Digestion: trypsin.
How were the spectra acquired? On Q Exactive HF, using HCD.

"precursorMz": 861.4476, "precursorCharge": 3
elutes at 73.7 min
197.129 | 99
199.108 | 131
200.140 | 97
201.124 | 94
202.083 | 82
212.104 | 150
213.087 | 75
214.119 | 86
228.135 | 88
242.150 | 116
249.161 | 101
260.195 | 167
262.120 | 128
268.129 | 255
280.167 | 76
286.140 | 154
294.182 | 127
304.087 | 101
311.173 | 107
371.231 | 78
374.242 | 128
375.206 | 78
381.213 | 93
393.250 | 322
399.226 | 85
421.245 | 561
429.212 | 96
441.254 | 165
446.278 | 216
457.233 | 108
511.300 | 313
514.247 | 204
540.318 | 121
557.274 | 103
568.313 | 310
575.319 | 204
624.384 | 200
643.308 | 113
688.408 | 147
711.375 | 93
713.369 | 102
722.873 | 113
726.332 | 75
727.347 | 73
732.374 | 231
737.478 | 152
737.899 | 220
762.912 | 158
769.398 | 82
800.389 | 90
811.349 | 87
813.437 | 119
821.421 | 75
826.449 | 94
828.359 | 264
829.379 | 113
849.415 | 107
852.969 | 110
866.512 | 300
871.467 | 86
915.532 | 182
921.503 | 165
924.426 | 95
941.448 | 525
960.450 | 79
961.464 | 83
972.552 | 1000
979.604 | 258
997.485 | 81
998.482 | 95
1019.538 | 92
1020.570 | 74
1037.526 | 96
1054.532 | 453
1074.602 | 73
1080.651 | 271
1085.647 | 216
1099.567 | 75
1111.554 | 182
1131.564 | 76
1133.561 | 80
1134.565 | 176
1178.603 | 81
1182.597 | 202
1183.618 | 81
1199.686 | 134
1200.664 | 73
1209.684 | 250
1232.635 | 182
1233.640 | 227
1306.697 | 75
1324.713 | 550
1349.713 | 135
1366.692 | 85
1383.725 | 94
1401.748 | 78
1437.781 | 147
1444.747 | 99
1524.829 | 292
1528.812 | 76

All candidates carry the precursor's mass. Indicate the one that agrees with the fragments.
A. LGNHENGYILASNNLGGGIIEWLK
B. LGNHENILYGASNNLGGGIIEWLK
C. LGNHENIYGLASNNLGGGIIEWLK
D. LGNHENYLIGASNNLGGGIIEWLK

Best fit: D
Counting the matched b and y ions gives 11 for A, 12 for B, 12 for C and 14 for D.

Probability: 99%
Peak annotations: 228.135 [int. LGG], 242.150 [int. IGA], 260.195 [y2], 268.129 [b3-NH3], 421.245 [y7-NH3 2+], 429.212 [int. IEW], 446.278 [y3], 575.319 [y4], 688.408 [y5], 811.349 [b7-NH3], 828.359 [b7], 915.532 [y8], 924.426 [b8-NH3], 941.448 [b8], 972.552 [y9], 1054.532 [b9], 1085.647 [y10], 1111.554 [b10], 1182.597 [b11], 1199.686 [y11], 1383.725 [y13-NH3], 1528.812 [y15]